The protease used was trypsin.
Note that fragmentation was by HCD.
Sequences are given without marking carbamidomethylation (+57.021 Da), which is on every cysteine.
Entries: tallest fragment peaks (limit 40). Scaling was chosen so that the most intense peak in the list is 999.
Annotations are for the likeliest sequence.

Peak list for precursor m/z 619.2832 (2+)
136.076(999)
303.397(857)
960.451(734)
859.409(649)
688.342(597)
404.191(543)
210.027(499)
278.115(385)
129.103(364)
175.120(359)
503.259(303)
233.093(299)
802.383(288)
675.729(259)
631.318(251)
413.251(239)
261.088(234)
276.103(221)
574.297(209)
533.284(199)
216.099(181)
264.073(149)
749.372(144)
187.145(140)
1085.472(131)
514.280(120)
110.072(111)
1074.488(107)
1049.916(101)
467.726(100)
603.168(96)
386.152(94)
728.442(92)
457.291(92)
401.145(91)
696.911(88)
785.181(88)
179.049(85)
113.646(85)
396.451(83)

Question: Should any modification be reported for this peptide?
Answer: No reportable modification.

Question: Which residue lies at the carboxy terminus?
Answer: R, that is, arginine.

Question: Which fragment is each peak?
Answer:
- 175.120: y1 +R
- 404.191: y4 +GGD
- 503.259: y5 +V
- 574.297: y6 +A
- 631.318: y7 +G
- 688.342: y8 +G
- 802.383: y9 +N
- 859.409: y10 +G
- 960.451: y11 +T
- 1074.488: y12 +N
- 278.115: b2 +YN
- 261.088: b2-NH3
- 216.099: internal NT
- 136.076: immonium Y

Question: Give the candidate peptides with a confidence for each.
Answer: YNTGNGGAVGGDR
Reliability: 99%